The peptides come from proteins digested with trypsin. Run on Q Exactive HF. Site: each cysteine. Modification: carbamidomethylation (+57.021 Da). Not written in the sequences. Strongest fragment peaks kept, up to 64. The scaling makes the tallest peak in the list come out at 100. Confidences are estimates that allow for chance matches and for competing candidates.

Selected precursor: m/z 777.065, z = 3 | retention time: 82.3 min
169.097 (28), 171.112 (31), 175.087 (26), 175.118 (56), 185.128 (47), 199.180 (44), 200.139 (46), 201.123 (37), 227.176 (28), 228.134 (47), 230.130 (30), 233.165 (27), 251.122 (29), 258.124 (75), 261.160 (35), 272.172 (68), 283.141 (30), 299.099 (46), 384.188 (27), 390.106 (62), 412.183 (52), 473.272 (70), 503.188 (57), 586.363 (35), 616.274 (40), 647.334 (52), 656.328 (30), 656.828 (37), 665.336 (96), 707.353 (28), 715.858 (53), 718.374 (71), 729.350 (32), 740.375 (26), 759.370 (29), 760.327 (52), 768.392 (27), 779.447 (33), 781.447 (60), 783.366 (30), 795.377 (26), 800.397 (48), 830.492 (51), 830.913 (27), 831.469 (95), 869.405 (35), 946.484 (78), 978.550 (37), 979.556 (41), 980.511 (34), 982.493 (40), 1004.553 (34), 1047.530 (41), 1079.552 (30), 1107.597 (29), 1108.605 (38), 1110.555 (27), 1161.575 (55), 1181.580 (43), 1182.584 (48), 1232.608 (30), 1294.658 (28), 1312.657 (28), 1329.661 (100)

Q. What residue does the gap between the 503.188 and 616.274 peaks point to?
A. The residue matching the gap of 113.086 is leucine or isoleucine (L/I), residue mass 113.084.

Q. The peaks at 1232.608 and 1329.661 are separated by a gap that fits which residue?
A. Observed 97.053, residue mass 97.053, matched to proline (P).

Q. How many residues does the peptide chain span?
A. Residues: 22.

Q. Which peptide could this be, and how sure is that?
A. DNCLILAVTPANTDLANSDALK
Reliability: high, 99%

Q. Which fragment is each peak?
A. 1329.661 (y13), 665.336 (y13^2), 946.484 (y9), 718.374 (y7), 390.106 (b3), 503.188 (b4), 1161.575 (y11), 715.858 (y14^2), 647.334 (y6), 800.397 (b7), 185.128 (internal-LA), 199.180 (internal-LI-CO), 1047.530 (y10), 982.493 (b9-H2O), 616.274 (b5), 656.828 (y13-NH3^2), 201.123 (internal-VT), 729.350 (b6), 171.112 (internal-AV), 1079.552 (b10-H2O), 1232.608 (y12), 783.366 (b7-NH3), 656.328 (y13-H2O^2), 283.141 (internal-PAN), 169.097 (internal-PA), 707.353 (y14-NH3^2), 227.176 (internal-LI), 384.188 (internal-TPAN)

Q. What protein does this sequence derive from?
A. Dynamin (A0A7M7Q164), residues 168 to 189 (shared; other genes: 13).